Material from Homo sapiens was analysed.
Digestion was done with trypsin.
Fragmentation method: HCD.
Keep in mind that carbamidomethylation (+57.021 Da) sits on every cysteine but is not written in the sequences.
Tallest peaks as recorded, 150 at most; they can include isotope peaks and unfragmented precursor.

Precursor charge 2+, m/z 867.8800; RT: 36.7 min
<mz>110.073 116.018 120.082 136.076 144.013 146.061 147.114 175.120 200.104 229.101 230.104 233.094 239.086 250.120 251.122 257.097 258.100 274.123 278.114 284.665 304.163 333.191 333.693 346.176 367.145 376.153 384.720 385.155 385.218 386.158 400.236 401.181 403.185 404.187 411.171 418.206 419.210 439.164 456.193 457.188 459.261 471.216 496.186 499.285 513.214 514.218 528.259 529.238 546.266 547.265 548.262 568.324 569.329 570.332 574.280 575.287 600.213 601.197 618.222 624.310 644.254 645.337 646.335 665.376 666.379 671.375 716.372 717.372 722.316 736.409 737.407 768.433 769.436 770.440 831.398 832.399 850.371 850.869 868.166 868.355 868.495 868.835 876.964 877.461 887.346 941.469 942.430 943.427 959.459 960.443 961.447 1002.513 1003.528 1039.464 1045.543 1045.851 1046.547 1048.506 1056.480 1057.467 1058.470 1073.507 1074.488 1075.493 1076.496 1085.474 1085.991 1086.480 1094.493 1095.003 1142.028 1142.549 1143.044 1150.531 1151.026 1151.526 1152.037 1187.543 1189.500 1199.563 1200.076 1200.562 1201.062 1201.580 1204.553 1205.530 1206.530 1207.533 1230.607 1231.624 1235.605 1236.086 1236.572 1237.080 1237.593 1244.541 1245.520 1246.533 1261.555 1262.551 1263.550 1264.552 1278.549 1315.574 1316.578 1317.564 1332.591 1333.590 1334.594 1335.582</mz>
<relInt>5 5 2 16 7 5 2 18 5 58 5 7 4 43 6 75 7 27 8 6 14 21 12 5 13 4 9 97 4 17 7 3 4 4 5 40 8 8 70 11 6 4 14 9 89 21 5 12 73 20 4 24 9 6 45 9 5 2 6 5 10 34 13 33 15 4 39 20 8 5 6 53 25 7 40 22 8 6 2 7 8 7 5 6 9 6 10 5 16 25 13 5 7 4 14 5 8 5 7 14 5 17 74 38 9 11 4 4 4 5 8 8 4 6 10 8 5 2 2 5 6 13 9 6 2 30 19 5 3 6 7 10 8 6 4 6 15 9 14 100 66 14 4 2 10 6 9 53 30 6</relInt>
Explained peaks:
  175.12 y1 +R
  304.16 y2 +E
  418.21 y3 +N
  546.27 y4 +Q
  645.34 y5 +V
  716.37 y6 +A
  831.40 y7 +D
  960.44 y8 +Q(+0.98)
  1074.49 y9 +N
  1205.53 y10 +M
  1262.55 y11 +G
  1333.59 y12 +A
  274.12 b2 +CL
  1189.50 b11
  1317.56 b12 +Q
  401.18 y3-NH3
  528.26 y4-H2O
  529.24 y4-NH3
  942.43 y8-H2O
  1056.48 y9-H2O
  1057.47 y9-NH3
  1244.54 y11-H2O
  1245.52 y11-NH3
  1315.57 y12-H2O
  722.32 y13-H2O^2+
  385.16 b3-NH3
  456.19 b4-NH3
  513.21 b5-NH3
  644.25 b6-NH3
  887.35 b8-NH3
  200.10 int. QA
  386.16 b3-NH3 isotope
  419.21 y3 isotope
  514.22 b5-NH3 isotope
  547.27 y4 isotope
  646.34 y5 isotope
  717.37 y6 isotope
  832.40 y7 isotope
  943.43 y8-H2O isotope
  961.45 y8 isotope
  1058.47 y9-NH3 isotope
  1075.49 y9 isotope
  1076.50 y9 2nd isotope
  1206.53 y10 isotope
  1207.53 y10 2nd isotope
  1246.53 y11-NH3 isotope
  1263.55 y11 isotope
  1264.55 y11 2nd isotope
  1334.59 y12 isotope
Candidate: CLQAGMNQ(+0.98)DAVQNER (50%); else CLQAGMN(+0.98)QDAVQNER (50%)
From protein: Photoreceptor-specific nuclear receptor (NR2E3, Q9Y5X4)
Position in protein: 108-122
Measured neutral mass: 1733.745 Da